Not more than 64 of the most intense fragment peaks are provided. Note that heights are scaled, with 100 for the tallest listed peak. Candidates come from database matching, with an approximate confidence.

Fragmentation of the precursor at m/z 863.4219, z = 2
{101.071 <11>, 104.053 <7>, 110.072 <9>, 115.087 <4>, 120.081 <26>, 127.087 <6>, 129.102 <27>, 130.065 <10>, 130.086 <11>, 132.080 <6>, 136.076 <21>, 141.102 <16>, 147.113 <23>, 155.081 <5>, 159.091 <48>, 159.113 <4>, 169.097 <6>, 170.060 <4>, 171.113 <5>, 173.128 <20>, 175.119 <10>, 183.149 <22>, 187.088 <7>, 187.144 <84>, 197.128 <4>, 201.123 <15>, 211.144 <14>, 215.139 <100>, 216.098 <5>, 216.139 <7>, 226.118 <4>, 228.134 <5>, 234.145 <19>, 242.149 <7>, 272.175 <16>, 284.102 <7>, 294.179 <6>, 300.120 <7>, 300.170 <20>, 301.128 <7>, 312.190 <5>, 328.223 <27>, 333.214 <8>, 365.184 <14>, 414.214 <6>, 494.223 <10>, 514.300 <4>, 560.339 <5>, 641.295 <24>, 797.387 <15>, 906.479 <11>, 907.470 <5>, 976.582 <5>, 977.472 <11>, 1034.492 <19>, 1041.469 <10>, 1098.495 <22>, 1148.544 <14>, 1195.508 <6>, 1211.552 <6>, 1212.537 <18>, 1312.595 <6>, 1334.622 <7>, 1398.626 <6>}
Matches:
  TILWNGPM(ox)GVFEMSK (confidence 99%)
PTMs: oxidation on M8; Mass error: +1.5 ppm; Intensity explained: 68%; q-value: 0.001; Order taken from the database: T1-I2, P7-M8, G9-V10
Peak labels: b2 (215.14); a2 (187.14); immonium W (159.09); b3 (328.22); y1-H2O (129.10); immonium F (120.08); y5 (641.30); y1 (147.11); y10 (1098.50); internal LW (300.17); y2 (234.15); y10-CH4SO (1034.49); y11 (1212.54); internal LW-CO (272.18); y7 (797.39); y11-CH4SO (1148.54); y3 (365.18); y9-CH4SO (977.47); y1-NH3 (130.09); y9 (1041.47); y4 (494.22); internal WN (301.13); immonium M (104.05); y12-CH4SO (1334.62); internal GP-CO (127.09); internal LWN (414.21); y12 (1398.63); y11-NH3 (1195.51); internal GP (155.08); b4 (514.30); b2-H2O (197.13)

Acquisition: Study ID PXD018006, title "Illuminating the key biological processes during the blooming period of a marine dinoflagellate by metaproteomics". The sample was sourced from Prorocentrum donghaiense. Sample details: material: cells (field phytoplankton); setting: coastal sea, dinoflagellate bloom area; extract: tryptic peptides, high-pH reversed-phase fraction. The peptides come from proteins digested with trypsin. Note that the data were acquired on Q Exactive HF with HCD fragmentation.